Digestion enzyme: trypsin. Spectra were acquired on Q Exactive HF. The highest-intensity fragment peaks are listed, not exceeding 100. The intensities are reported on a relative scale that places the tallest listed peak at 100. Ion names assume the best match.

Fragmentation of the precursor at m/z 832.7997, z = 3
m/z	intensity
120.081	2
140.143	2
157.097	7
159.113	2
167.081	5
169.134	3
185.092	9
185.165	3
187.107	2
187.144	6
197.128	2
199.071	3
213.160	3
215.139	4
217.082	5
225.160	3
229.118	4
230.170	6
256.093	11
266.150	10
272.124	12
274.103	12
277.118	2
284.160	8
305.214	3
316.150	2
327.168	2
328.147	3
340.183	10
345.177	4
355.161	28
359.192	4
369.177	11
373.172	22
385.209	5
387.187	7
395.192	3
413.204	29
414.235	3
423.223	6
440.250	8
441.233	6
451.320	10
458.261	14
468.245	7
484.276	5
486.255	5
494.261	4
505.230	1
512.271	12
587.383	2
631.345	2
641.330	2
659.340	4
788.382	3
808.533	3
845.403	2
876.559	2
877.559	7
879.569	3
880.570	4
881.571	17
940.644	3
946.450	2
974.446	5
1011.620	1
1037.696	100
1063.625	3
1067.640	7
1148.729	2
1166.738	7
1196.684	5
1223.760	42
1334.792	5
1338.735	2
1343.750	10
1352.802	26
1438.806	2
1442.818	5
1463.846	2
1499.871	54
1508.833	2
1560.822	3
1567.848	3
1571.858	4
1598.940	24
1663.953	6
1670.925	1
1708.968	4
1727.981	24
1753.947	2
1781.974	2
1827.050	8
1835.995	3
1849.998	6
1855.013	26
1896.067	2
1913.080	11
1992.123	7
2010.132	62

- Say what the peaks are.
  451.320 = y1, 940.644 = y3, 1037.696 = y4, 1166.738 = y5, 1223.760 = y6, 1352.802 = y7, 1499.871 = y8, 1598.940 = y9, 1727.981 = y10, 1827.050 = y11, 157.097 = b2, 272.124 = b3, 373.172 = b4, 486.255 = b5, 1148.729 = y5-H2O, 1334.792 = y7-H2O, 1896.067 = y12-H2O, 355.161 = b4-H2O, 468.245 = b5-H2O, 345.177 = a4, 458.261 = a5, 159.113 = internal-SV-CO, 167.081 = internal-PS-H2O, 185.092 = internal-PS, 187.107 = internal-SV, 187.144 = internal-TI-CO, 197.128 = internal-TI-H2O, 199.071 = internal-DT-H2O, 215.139 = internal-TI, 217.082 = internal-DT, 229.118 = internal-VE, 256.093 = internal-GDT-H2O, 266.150 = internal-PSV-H2O, 274.103 = internal-GDT, 277.118 = internal-FE, 284.160 = internal-PSV, 316.150 = internal-SVE, 387.187 = internal-GDTI, 413.204 = internal-PSVE, 505.230 = internal-EVFE, 512.271 = internal-PSVEV, 587.383 = internal-PGK(tmtpro), 659.340 = internal-PSVEVF, 120.081 = imm. F, 305.214 = whole tag

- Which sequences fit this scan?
  VGDTIPSVEVFEGEPGK(tmtpro)K(tmtpro) (prob. 0.99)

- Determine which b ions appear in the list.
  b2, b3, b4 and b5.